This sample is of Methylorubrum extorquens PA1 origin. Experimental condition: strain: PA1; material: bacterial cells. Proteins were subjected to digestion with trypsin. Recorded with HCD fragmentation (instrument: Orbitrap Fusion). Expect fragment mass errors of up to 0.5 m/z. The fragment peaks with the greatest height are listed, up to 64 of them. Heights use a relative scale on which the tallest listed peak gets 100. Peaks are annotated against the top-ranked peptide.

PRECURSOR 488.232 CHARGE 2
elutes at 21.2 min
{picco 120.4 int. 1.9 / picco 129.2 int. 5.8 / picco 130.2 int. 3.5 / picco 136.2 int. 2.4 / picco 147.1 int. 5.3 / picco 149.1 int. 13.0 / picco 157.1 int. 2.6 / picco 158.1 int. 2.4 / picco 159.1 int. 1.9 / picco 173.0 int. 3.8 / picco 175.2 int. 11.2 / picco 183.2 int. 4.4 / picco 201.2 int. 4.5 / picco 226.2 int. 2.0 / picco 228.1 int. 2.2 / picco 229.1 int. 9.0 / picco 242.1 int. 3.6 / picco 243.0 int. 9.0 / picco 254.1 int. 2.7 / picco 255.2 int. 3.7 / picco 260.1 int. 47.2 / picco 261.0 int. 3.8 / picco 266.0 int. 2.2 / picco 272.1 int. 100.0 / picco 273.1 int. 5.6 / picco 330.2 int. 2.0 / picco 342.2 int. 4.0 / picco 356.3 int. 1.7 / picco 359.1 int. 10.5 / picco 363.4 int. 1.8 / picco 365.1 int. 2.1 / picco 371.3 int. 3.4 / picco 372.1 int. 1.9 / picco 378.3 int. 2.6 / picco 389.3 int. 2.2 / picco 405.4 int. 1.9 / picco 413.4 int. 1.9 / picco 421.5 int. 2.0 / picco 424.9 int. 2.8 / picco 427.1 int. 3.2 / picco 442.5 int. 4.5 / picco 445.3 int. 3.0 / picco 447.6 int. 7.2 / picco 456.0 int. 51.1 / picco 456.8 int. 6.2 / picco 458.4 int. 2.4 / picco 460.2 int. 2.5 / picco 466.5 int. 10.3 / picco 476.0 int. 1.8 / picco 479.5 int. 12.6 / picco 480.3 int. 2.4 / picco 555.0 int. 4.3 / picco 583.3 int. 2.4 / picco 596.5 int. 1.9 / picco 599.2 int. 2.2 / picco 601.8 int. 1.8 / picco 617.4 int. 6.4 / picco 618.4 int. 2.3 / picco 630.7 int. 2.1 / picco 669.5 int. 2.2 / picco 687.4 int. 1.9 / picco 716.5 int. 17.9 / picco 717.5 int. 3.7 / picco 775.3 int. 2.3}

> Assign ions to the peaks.
175.2 y1; 272.1 y2; 617.4 y5; 716.5 y6; 260.1 b2; 359.1 b3; 157.1 y1-H2O; 254.1 y2-H2O; 255.2 y2-NH3; 242.1 b2-H2O; 243.0 b2-NH3; 342.2 b3-NH3; 479.5 prec-H2O++; 618.4 y5 isotope; 717.5 y6 isotope

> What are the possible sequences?
  MQVETDPR [very likely]

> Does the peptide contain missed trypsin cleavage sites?
There are none.

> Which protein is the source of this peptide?
Beta-lactamase family protein (KEC54_25345, A0AAX3WGJ2), residues 1 to 8; number of other genes with the same peptide: 2.